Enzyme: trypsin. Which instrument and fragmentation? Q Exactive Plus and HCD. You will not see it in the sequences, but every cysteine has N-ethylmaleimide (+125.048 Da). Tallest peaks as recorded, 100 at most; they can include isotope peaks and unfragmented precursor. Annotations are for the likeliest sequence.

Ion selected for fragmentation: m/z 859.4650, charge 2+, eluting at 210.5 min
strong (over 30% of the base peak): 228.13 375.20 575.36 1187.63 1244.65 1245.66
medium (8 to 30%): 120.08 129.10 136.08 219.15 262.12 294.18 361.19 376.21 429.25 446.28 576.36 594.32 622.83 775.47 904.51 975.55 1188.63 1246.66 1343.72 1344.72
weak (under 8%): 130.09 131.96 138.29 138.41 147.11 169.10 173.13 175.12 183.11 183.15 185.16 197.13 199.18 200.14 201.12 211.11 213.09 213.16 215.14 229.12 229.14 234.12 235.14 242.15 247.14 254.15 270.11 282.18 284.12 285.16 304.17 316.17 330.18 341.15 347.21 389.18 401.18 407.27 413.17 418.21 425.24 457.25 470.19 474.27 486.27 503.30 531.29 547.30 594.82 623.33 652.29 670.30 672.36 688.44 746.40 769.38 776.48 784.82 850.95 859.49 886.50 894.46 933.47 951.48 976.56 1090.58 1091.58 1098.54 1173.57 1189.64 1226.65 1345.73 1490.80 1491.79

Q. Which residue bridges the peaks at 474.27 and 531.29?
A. The residue matching the gap of 57.02 is glycine (G), residue mass 57.02.

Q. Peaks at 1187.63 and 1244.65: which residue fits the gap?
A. Peak-to-peak difference 57.02; matches glycine (G), residue mass 57.02.

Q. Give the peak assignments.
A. 1244.65 is y12; 228.13 is b2; 375.20 is b3; 575.36 is y5; 1245.66 is y12+i; 1187.63 is y11; 120.08 is imm F; 1343.72 is y13; 1188.63 is y11+i; 294.18 is y2; 129.10 is y1-H2O; 775.47 is y7; 376.21 is b3+i; 429.25 is internal-PAIF; 576.36 is y5+i; 1246.66 is y12+2i; 219.15 is internal-FV-CO; 594.32 is y11^2; 262.12 is internal-NF; 975.55 is y9; 361.19 is internal-NFV; 1344.72 is y13+i; 904.51 is y8; 622.83 is y12^2; 446.28 is a4; 418.21 is internal-NFVG; 211.11 is b2-NH3; 234.12 is internal-NF-CO; 474.27 is b4; 229.14 is b2+i; 688.44 is y6; 1090.58 is y10; 200.14 is a2; 147.11 is y1; 247.14 is internal-FV; 1189.64 is y11+2i; 594.82 is y11^2+i; 183.11 is internal-SL-H2O; 531.29 is b5; 623.33 is y12^2+i; 282.18 is internal-LPA; 776.48 is y7+i; 213.09 is internal-PD; 407.27 is y3; 1490.80 is y14; 413.17 is internal-PDAE; 130.09 is y1-NH3; 270.11 is internal-GPD; 1345.73 is y13+2i; 201.12 is internal-SL; 976.56 is y9+i; 672.36 is y13^2; 503.30 is a5; 169.10 is internal-PA; 284.12 is internal-PDA; 850.95 is parent-NH3^2; 304.17 is internal-FVG; 1491.79 is y14+i; 341.15 is internal-GPDA; 457.25 is b4-NH3; 1226.65 is y12-H2O; 254.15 is internal-VGP; 1091.58 is y10+i; 347.21 is a3; 173.13 is internal-SL-CO

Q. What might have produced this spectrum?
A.
1) INFVGPDAESLPAIFK (almost certain)

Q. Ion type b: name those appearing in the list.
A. b2, b3, b4 and b5.